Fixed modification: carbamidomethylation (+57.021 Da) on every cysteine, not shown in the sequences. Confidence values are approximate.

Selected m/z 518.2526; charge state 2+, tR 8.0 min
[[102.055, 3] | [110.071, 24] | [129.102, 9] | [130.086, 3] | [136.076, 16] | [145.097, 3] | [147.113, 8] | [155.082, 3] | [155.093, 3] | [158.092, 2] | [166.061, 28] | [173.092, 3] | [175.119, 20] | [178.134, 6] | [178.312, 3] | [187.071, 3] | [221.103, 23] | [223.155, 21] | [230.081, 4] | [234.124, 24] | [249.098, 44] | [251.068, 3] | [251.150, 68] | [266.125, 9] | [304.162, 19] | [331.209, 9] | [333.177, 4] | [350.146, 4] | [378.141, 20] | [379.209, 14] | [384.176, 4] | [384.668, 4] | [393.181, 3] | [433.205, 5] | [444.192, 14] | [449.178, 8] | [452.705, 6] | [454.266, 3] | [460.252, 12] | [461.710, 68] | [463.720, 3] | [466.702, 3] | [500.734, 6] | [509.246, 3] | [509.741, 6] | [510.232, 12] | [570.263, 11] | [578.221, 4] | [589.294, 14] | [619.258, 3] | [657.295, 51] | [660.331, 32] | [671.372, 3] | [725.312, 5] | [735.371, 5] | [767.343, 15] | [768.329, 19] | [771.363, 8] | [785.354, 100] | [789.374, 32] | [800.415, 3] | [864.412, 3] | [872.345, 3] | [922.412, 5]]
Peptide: LHQSHEER
Confidence: high
Precursor error: +1.2 ppm; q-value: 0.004; Protein's organism: Homo sapiens; Neutral mass: 1034.491 Da; Cleavage: one end was not made by the enzyme
What each peak is: 785.354: y6; 251.150: b2; 461.710: y7^2+; 657.295: y5; 110.071: imm(H); 223.155: a2; 175.119: y1; 768.329: y6-NH3; 304.162: y2; 767.343: y6-H2O; 379.209: b3; 570.263: y4; 266.125: internal HQ; 509.741: p-NH3^2+; 452.705: y7-H2O^2+; 433.205: y3; 922.412: y7; 384.176: y6-H2O^2+; 384.668: y6-NH3^2+; 102.055: imm(E); 393.181: y6^2+; 509.246: p-H2O^2+; 158.092: y1-NH3

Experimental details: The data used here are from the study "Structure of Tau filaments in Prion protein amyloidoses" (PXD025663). Sample organism: Homo sapiens. Experimental condition: material: frontal cortex; clinical group: Alzheimer disease; extract: sarkosyl-insoluble Tau fraction. Digestion protease: trypsin. Which instrument and fragmentation? Orbitrap Fusion Lumos and HCD.